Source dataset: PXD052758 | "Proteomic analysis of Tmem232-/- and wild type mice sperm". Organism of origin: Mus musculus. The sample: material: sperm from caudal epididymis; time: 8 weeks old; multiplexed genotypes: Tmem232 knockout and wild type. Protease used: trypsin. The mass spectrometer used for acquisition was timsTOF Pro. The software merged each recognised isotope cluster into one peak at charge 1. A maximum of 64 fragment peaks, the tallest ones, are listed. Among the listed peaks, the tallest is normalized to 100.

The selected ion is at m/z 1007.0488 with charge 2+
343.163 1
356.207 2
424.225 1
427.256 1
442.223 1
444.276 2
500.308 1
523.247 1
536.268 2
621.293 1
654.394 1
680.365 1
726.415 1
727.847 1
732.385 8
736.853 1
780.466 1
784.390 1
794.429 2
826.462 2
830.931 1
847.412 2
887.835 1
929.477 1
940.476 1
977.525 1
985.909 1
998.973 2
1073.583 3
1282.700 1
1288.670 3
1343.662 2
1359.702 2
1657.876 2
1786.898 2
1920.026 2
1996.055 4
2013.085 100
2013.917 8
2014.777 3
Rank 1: LLEAQVATGGIIDPVHSHR
Conf.: high, 99%
Modifications: none | Calculated monoisotopic mass: 2012.0803 Da | Bond coverage: 10 of 18 | Observed mass: 2012.083 Da
Ion assignments: b4 427.256; y4 536.268; b6 654.394; y13++ 680.365; y6 732.385; b8 826.462; y7 847.412; y9 1073.583; y12 1288.670; y13 1359.702; y16 1657.876; y17 1786.898; p 2013.085